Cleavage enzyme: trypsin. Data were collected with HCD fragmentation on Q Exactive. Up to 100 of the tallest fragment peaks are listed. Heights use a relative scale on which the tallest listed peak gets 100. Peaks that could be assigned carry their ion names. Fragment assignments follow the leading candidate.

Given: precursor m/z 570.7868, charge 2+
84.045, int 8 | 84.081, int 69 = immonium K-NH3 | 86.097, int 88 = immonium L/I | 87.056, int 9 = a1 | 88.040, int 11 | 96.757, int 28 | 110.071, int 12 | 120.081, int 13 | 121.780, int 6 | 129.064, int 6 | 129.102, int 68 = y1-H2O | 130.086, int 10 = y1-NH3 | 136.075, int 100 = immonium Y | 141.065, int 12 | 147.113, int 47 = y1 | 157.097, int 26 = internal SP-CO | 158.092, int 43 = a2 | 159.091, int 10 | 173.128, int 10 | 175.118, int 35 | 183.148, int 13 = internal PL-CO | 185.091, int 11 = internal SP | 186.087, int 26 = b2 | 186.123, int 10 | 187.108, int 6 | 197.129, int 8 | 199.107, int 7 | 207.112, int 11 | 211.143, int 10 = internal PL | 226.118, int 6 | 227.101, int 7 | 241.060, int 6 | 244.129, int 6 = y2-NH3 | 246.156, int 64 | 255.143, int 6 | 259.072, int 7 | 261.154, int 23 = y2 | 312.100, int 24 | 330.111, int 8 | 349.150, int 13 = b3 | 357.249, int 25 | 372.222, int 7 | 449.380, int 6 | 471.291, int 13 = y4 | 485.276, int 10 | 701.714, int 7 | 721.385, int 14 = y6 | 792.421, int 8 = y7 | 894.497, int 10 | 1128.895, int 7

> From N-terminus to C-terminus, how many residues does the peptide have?
10 amino acid residues.

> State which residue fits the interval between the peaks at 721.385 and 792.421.
It works out to 71.036, which fits alanine (A) (residue mass 71.037).

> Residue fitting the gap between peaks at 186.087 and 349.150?
The difference is 163.063, which corresponds to tyrosine (Y), residue mass 163.063.

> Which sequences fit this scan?
NAYAYSPLNK - 99%

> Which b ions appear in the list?
b2 and b3.

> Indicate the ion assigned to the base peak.
m/z 136.075 is assigned as immonium Y, that is, the immonium ion of tyrosine.

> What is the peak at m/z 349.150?
The m/z 349.150 peak is b3, meaning the first 3 residues (NAY), charge 1+.

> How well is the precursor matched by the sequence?
Against the calculated m/z of 570.7878, the error is -1.8 ppm.